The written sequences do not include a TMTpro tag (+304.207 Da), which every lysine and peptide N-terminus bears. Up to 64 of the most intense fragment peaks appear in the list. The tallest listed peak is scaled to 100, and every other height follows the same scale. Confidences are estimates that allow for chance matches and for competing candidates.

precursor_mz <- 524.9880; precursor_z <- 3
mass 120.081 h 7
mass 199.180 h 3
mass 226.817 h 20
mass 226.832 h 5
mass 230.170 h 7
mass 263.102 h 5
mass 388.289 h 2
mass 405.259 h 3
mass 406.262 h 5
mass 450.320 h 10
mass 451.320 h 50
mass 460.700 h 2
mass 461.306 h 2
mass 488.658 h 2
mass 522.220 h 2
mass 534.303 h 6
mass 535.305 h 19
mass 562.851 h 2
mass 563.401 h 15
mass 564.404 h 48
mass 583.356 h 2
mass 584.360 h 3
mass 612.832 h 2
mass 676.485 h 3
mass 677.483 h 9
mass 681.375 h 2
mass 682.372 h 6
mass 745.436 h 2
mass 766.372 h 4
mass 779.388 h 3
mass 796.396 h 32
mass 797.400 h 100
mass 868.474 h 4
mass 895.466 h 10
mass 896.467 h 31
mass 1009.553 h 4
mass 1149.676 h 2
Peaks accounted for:
451.32 → y1
564.40 → y2
677.48 → y3
406.26 → b1
535.31 → b2
682.37 → b3
797.40 → b4
896.47 → b5
1009.55 → b6
1149.68 → y7-H2O
779.39 → b4-H2O
868.47 → a5
263.10 → int(FD)
120.08 → immonium F
Top candidate: TEFDVILK (high, 99%)
Mods: only the fixed ones
Formula: C61[13C]14H123N11[15N]4O20
Error: +0.1 ppm
Share of listed intensity explained: 68%
Bonds covered: 7 of 7
Neutral mass: 1571.942 Da

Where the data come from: Digestion enzyme: trypsin. Mass spectrometer: Orbitrap Fusion Lumos.